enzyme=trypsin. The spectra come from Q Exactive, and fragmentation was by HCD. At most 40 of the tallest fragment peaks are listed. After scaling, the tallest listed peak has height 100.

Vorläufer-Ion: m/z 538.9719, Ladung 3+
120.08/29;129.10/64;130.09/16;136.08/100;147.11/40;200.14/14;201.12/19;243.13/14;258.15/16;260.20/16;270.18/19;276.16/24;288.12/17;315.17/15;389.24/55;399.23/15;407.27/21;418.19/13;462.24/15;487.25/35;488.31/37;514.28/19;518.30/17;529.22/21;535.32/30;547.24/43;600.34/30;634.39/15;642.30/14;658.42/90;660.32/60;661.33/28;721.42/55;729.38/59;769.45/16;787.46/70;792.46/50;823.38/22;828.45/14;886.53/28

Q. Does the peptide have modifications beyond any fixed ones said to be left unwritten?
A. No.

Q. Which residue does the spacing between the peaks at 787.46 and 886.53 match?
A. The step is 99.07; valine (V) has residue mass 99.07 and matches it.

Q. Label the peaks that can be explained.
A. 147.11 [y1] | 276.16 [y2] | 389.24 [y3] | 488.31 [y4] | 658.42 [y6] | 787.46 [y7] | 886.53 [y8] | 200.14 [b2] | 487.25 [b5] | 600.34 [b6] | 729.38 [b7] | 828.45 [b8] | 129.10 [y1-H2O] | 130.09 [y1-NH3] | 258.15 [y2-H2O] | 769.45 [y7-H2O] | 243.13 [IE internal] | 270.18 [GIV internal] | 288.12 [SEA internal] | 399.23 [VEGI internal]

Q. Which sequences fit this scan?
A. AKSEAIEVEGIVLEK
Probability correct: 99%
Further peaks fit a co-eluting peptide: SSDKEIYASVQFLK, charge 3, m/z 538.95; its peaks: 260.20 [y2] | 407.27 [y3] | 418.19 [b4] | 535.32 [y4] | 547.24 [b5] | 634.39 [y5] | 660.32 [b6] | 721.42 [y6] | 792.46 [y7] | 823.38 [b7]